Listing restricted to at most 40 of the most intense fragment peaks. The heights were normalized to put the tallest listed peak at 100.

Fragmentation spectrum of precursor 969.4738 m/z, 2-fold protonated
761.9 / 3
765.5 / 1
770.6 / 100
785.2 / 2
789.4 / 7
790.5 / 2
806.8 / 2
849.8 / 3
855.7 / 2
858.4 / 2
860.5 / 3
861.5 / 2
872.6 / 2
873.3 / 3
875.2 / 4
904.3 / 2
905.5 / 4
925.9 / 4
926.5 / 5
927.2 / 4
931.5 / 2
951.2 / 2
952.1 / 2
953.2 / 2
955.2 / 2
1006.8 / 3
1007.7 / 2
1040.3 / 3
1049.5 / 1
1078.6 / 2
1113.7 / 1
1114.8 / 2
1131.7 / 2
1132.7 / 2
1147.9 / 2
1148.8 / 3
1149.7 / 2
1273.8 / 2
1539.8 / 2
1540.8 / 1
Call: SYVDTVLTQAAPQASGSSR (0.90)
Modifications: none; Elemental formula: C81H132N24O31; Monoisotopic mass: 1936.9490 Da; Precursor error: -8.2 ppm; Matched intensity: 9%; Bonds covered: 3 of 18; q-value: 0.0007; Taxon: Chlamydomonas reinhardtii; Residues the ladder does not order: S1-V6, L7-A10, P12-R19
Peak annotations:
789.4 y8
860.5 y9
1273.8 y13
1149.7 b11
1131.7 b11-H2O
790.5 y8 M+1

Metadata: organism=Chlamydomonas reinhardtii. Experimental condition: run type: fraction series; strain: UTEX 2337 (cell wall-less); material: whole cells; extract: nuclear extract (CelLytic PN kit); method: size exclusion fractionation (BioSep-SEC-s4000), Orbitrap Fusion; fraction: 34. Proteins were cut into peptides with trypsin. Fragments were measured at unit resolution, so match them within 0.5 m/z.